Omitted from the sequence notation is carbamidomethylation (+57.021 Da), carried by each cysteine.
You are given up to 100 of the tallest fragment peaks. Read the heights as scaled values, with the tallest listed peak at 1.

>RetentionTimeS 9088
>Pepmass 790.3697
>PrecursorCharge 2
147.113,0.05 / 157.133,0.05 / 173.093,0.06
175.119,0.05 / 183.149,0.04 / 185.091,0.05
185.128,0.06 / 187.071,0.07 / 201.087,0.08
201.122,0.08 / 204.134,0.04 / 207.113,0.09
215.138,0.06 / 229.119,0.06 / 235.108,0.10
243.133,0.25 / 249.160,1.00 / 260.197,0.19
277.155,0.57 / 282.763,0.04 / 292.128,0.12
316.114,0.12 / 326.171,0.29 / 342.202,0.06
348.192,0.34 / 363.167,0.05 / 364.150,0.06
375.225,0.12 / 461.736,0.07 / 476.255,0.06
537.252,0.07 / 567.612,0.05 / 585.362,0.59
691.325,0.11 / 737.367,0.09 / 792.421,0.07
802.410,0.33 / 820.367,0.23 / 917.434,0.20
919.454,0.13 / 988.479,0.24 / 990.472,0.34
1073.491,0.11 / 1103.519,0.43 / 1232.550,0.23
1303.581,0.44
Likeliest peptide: LYAQ(+0.98)DADGCPIDIK
Estimated probability: 99%
Lower-ranked matches: -
Chemical formula: C68H106N16O25S; Mass error: +0.8 ppm; Bond coverage: 9 of 13; Source protein: Filamin-C (FLNC, Q14315); Neutral mass: 1578.725 Da
Peak labels:
147.113  y1
260.197  y2
375.225  y3
585.362  y5
802.410  y7
917.434  y8
988.479  y9
1232.550  y11
1303.581  y12
277.155  b2
348.192  b3
249.160  a2
173.093  int. AQ(+0.98)-CO
187.071  int. DA
201.087  int. AQ(+0.98)
201.122  int. ID-CO
207.113  int. YA-CO
229.119  int. ID
235.108  int. YA
316.114  int. AQ(+0.98)D
326.171  int. PID
342.202  int. IDI
364.150  int. YAQ(+0.98)

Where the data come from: The origin of the sample is Homo sapiens. Sample conditions: strain: U2OS; material: whole cell lysate; method: SILAC (light vs heavy arginine), Q Exactive Top10 DDA. Digestion was done with trypsin. How were the ions fragmented? By HCD.